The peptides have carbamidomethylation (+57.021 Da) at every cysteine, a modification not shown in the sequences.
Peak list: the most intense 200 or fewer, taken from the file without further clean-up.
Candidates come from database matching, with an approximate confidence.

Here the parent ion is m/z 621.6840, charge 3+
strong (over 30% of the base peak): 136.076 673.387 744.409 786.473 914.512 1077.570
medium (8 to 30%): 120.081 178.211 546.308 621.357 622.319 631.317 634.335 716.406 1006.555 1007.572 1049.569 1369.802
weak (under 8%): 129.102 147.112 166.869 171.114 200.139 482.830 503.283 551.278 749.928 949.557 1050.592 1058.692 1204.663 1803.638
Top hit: FERPTIIGYIGLENLK (99%)
Modifications: none | Error: -0.0 ppm | Backbone bonds with an ion: 8 of 15 | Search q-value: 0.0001 | Species: Trichoplusia ni | Order not fixed by the main ion series: F1-T5, G11-L12, E13-L15
Peak labels:
| m/z | ion |
|---|---|
| 673.387 | y6 |
| 1077.570 | b9 |
| 914.512 | b8 |
| 136.076 | Imm-Y |
| 786.473 | y7 |
| 744.409 | b6 |
| 1006.555 | y9 |
| 716.406 | a6 |
| 120.081 | Imm-F |
| 631.317 | b5 |
| 503.283 | y4 |
| 129.102 | y1-H2O |
| 171.114 | internal-IG |
| 147.112 | y1 |

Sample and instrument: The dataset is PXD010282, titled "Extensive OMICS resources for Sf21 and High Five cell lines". Species in the dataset: Spodoptera frugiperda and Trichoplusia ni. Conditions of this sample: strain: High Five; material: cells; extract: tryptic peptides, high pH reversed-phase prefractionated; method: MaxQuant Andromeda peak list, HCD FTMS. The proteins were cleaved with trypsin. Processing: isotope clusters collapsed and converted to charge 1; other peaks left as measured.